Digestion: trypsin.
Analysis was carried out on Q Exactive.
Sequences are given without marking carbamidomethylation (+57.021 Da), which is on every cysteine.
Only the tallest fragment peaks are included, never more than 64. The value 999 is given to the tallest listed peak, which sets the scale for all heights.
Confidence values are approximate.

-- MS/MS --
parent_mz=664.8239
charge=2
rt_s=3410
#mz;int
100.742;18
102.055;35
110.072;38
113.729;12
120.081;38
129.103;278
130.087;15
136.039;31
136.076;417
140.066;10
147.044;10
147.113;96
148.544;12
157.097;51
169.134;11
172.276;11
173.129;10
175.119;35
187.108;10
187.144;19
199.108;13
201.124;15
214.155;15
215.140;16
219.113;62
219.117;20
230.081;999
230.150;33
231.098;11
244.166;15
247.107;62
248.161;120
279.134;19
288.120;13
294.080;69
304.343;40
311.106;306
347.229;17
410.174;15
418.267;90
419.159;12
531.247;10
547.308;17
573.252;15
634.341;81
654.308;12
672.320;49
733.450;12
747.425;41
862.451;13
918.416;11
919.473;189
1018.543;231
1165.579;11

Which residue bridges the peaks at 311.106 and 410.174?
Gap of 99.068 observed, consistent with residue mass 99.068 for valine (V).

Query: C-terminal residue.
That is lysine (K).

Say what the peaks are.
[(102.055, "immonium E"), (129.103, "y(1)-H2O+"), (130.087, "y(1)-NH3+"), (136.076, "immonium Y"), (147.113, "y(1)+"), (157.097, "int(VG)"), (173.129, "int(IS-CO)"), (201.124, "int(IS)"), (230.150, "y(2)-H2O+"), (247.107, "b(2)-CH4SO+"), (248.161, "y(2)+"), (288.120, "int(SEA)"), (311.106, "b(2)+"), (347.229, "y(3)+"), (410.174, "b(3)+"), (418.267, "y(4)+"), (419.159, "int(M[+15.9949]VGD)"), (547.308, "y(5)+"), (634.341, "y(6)+"), (747.425, "y(7)+"), (862.451, "y(8)+"), (918.416, "b(9)-CH4SO+"), (919.473, "y(9)+"), (1018.543, "y(10)+"), (1165.579, "y(11)+")]

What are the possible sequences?
YM[+15.9949]VGDISEAVTK (firm, 99%)